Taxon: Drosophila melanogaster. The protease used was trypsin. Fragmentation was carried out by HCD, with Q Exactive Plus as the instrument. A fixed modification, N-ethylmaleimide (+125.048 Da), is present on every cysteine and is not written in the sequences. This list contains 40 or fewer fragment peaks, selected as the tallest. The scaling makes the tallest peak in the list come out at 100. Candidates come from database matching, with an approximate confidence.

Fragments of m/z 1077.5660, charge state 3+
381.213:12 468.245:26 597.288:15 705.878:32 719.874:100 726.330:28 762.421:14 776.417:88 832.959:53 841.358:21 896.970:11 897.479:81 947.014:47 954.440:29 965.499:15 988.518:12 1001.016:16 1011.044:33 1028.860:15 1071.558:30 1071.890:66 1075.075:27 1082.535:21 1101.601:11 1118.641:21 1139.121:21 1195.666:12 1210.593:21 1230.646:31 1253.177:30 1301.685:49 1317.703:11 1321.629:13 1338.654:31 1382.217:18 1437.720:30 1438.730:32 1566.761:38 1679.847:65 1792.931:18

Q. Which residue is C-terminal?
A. Lysine, written K.

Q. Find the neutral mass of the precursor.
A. Take the m/z, subtract 1.00728, multiply what remains by 3, and you get 3229.676 Da.

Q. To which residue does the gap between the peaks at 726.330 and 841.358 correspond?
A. Gap of 115.028 observed, consistent with residue mass 115.027 for aspartate (D).

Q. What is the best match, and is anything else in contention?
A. VRLESAFNALEAHIIEVQQKLDEESYAK
Assignment confidence: 0.99
Next best: none close

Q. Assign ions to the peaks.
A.
381.213  y3
468.245  y4
597.288  y5
719.874  b13(2+)
726.330  y6
776.417  b14(2+)
832.959  b15(2+)
841.358  y7
896.970  y15(2+)
897.479  b16(2+)
947.014  b17(2+)
954.440  y8
965.499  y16(2+)
988.518  b9
1001.016  y17(2+)
1011.044  b18(2+)
1071.558  precursor-H2O(3+)
1071.890  precursor-NH3(3+)
1075.075  b19(2+)
1082.535  y9
1101.601  b10
1139.121  b20(2+)
1195.666  b21(2+)
1210.593  y10
1230.646  b11
1253.177  b22(2+)
1301.685  b12
1317.703  b23(2+)
1321.629  y11-NH3
1338.654  y11
1382.217  b24(2+)
1437.720  y12
1438.730  b13
1566.761  y13
1679.847  y14
1792.931  y15

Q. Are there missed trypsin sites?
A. Missed sites: 2, after R2 and K20.

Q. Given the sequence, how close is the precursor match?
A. The theoretical value, m/z 1077.5612, yields a relative error of +4.4 ppm.

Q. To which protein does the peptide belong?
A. Hypoxia up-regulated protein 1 (Grp170, O46067), residues 672 to 699.